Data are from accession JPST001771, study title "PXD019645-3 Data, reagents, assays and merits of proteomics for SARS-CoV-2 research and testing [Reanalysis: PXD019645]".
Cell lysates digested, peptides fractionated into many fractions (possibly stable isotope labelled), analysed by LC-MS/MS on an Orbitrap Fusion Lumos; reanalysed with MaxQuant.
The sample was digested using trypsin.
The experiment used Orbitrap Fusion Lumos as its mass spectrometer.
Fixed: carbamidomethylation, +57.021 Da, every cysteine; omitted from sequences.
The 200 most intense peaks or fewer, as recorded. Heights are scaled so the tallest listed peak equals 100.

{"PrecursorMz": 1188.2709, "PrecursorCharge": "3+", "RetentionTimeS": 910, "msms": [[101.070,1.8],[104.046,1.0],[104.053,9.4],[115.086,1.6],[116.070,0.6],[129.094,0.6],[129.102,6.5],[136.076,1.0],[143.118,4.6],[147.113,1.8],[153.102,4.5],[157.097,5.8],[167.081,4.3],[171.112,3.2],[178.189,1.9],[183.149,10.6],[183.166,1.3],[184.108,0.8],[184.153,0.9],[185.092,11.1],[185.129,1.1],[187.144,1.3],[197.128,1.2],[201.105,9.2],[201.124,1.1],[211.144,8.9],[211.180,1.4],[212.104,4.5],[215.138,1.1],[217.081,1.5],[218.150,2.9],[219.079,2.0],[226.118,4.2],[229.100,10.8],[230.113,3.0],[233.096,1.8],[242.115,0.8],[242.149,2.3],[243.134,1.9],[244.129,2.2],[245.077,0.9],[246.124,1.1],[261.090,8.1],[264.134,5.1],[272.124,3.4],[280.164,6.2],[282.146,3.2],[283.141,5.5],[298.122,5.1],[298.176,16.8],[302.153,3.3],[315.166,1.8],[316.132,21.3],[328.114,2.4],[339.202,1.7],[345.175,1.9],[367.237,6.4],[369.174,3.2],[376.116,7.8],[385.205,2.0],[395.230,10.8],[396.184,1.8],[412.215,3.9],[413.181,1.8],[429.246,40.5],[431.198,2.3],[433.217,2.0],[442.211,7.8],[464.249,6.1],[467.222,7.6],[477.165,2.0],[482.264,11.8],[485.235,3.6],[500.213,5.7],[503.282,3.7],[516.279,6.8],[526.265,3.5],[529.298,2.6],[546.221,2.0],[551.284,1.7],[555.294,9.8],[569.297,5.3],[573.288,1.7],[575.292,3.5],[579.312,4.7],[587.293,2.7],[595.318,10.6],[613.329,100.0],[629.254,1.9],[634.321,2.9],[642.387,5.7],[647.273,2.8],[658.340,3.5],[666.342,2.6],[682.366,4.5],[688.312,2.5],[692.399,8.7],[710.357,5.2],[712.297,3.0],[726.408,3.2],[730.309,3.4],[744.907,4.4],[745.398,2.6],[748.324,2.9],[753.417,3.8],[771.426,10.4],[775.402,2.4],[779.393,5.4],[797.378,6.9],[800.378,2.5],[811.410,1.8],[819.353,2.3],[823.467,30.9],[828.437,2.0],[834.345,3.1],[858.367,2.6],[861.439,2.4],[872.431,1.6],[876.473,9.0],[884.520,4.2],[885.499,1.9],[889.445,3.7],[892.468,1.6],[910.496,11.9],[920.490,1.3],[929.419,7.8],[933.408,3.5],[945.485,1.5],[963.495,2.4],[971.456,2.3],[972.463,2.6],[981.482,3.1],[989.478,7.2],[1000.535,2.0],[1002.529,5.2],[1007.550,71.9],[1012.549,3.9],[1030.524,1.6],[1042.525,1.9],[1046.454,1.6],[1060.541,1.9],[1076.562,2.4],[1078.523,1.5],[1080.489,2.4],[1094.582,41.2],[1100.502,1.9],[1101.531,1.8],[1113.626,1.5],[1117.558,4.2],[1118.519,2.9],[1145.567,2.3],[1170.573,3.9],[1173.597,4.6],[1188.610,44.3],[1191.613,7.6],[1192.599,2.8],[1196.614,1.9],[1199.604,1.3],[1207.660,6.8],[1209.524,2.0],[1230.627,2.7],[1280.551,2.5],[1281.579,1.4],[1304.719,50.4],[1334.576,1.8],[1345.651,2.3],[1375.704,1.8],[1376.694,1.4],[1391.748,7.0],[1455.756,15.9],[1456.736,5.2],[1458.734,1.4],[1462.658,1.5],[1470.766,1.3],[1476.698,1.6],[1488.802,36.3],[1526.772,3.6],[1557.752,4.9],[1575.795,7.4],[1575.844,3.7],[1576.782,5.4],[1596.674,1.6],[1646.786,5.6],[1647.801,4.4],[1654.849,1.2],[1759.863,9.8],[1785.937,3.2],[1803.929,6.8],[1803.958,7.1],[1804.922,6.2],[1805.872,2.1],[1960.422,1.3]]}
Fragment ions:
* 147.113 = y1
* 218.150 = y2
* 429.246 = y4
* 516.279 = y5
* 613.329 = y6
* 726.408 = y7
* 823.467 = y8
* 910.496 = y9
* 1007.550 = y10
* 1094.582 = y11
* 1207.660 = y12
* 1304.719 = y13
* 1391.748 = y14
* 1488.802 = y15
* 744.907 = y15^2
* 1575.844 = y16
* 1803.929 = y18
* 171.112 = b2
* 302.153 = b3
* 431.198 = b4
* 546.221 = b5
* 647.273 = b6
* 748.324 = b7
* 1334.576 = b12
* 1462.658 = b13
* 1646.786 = b15
* 1759.863 = b16
* 129.102 = y1-18
* 201.124 = y2-17
* 315.166 = y3-17
* 412.215 = y4-17
* 595.318 = y6-18
* 1076.562 = y11-18
* 1785.937 = y18-18
* 153.102 = b2-18
* 413.181 = b4-18
* 629.254 = b6-18
* 730.309 = b7-18
* 858.367 = b8-18
* 971.456 = b9-18
* 1100.502 = b10-18
* 1557.752 = b14-18
* 143.118 = a2
* 157.097 = int(SP-28)
* 167.081 = int(SP-18)
* 183.149 = int(LP-28)
* 184.108 = int(PN-28)
* 185.092 = int(SP)
* 185.129 = int(LA)
* 201.105 = int(PM-28)
* 211.144 = int(LP)
* 212.104 = int(PN)
* 215.138 = int(LE-28)
* 217.081 = int(DT)
* 219.079 = int(MS)
* 229.100 = int(PM)
* 230.113 = int(TQ)
* 233.096 = int(ME-28)
* 242.149 = int(QL)
* 243.134 = int(LE)
* 244.129 = int(DK)
* 245.077 = int(ED)
* 261.090 = int(ME)
* 264.134 = int(PSP-18)
* 272.124 = int(SPS)
* 280.164 = int(SPL-18)
* 282.146 = int(PSP)
* 283.141 = int(PNA)
* 298.122 = int(PMS-18)
* 298.176 = int(SPL)
* 316.132 = int(PMS)
* 345.175 = int(TDK)
* 369.174 = int(SPSP)
* 376.116 = int(MED)
* 385.205 = int(SPLS)
* 395.230 = int(PSPL)
* 396.184 = int(PSPN)
* 467.222 = int(PSPNA)
* 477.165 = int(MEDT)
* 482.264 = int(PSPLS)
* 500.213 = int(PMSPS)
* 579.312 = int(PSPLSP)
* 101.070 = imm Q
* 104.053 = imm M
* 184.153 = int(LP-28) iso1
* 972.463 = b9-18 iso1
* 1647.801 = b15 iso1
* 1804.922 = y18 iso1
Likeliest peptide: GLMEDTTQLETDKLALPMSPSPLSPSPIPSPNAK (confident)
PTMs: none
Neutral mass: 3561.791 Da